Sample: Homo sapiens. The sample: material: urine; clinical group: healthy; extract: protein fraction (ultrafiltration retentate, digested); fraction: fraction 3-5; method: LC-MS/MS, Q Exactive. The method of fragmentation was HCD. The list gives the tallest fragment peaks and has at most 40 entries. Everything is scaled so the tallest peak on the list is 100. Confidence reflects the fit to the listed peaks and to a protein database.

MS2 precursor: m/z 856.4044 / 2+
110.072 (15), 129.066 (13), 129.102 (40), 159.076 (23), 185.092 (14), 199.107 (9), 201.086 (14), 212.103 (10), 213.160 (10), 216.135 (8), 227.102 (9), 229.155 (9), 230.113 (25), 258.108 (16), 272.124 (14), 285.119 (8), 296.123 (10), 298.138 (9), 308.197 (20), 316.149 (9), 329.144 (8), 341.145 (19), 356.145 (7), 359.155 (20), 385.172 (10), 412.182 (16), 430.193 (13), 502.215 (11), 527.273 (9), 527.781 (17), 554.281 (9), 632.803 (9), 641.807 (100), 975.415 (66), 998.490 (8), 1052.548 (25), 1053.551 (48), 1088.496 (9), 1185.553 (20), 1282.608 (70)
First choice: TGAEAPPLPGTSQYGHE
ID confidence: 99%
Mods: none
Formula: C74H110N20O27
Explained intensity: 66%
Cleavages seen: 8 of 16
Protein: CMRF35-like molecule 9 (CD300LG, Q6UXG3)
Interpreted peaks: 641.807 -> y12^2+ | 1282.608 -> y12 | 975.415 -> y9 | 230.113 -> b3 | 159.076 -> b2 | 1185.553 -> y11 | 359.155 -> b4 | 308.197 -> PPL internal | 341.145 -> b4-H2O | 258.108 -> GAE internal | 412.182 -> b5-H2O | 110.072 -> imm(H) | 272.124 -> AEA internal | 201.086 -> AE internal | 430.193 -> b5 | 129.066 -> GA internal | 212.103 -> b3-H2O | 1088.496 -> y10 | 632.803 -> y12-H2O^2+ | 298.138 -> EAP internal | 285.119 -> y2 | 329.144 -> GAEA internal